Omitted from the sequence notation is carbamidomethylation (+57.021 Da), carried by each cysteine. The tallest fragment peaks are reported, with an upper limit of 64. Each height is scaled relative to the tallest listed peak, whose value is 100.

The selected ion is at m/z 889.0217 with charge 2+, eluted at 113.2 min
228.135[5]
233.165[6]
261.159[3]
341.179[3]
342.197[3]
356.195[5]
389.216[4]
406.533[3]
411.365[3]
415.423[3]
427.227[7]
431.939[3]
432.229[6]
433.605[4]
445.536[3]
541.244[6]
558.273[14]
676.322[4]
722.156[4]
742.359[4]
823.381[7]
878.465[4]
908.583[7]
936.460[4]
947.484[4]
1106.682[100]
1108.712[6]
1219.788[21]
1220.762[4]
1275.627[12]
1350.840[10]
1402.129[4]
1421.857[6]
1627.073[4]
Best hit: NLQAMLPTPTVPLLLR
Conf.: 0.90
Modifications: none
Molecular formula: C81H141N21O21S
Monoisotopic mass: 1776.0332 Da
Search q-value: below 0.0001
Taxon: Saccharomyces cerevisiae
Precursor neutral mass: 1776.029 Da
Stretches of unproven order: N1-L2, P7-T8, P9-R16
Peak identities:
228.135[5] [b2]
233.165[6] [unassigned]
261.159[3] [unassigned]
341.179[3] [unassigned]
342.197[3] [unassigned]
356.195[5] [b3]
389.216[4] [unassigned]
406.533[3] [unassigned]
411.365[3] [unassigned]
415.423[3] [unassigned]
427.227[7] [b4]
431.939[3] [unassigned]
432.229[6] [unassigned]
433.605[4] [unassigned]
445.536[3] [unassigned]
541.244[6] [b5-NH3]
558.273[14] [b5]
676.322[4] [unassigned]
722.156[4] [unassigned]
742.359[4] [unassigned]
823.381[7] [unassigned]
878.465[4] [unassigned]
908.583[7] [y8]
936.460[4] [unassigned]
947.484[4] [unassigned]
1106.682[100] [y10]
1108.712[6] [unassigned]
1219.788[21] [y11]
1220.762[4] [unassigned]
1275.627[12] [unassigned]
1350.840[10] [y12]
1402.129[4] [unassigned]
1421.857[6] [y13]
1627.073[4] [unassigned]

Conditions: The analysed material came from Saccharomyces cerevisiae. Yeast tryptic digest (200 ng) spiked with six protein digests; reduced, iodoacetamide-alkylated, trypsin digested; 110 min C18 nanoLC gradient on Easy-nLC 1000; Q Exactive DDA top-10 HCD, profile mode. Conditions of this sample: strain: S288c (ATCC 204508); material: tryptic digest of whole cells with spiked-in protein digests; spike-in mixture: sample 1. For digestion, trypsin was used. For these measurements the instrument was Q Exactive and fragmentation was done by HCD.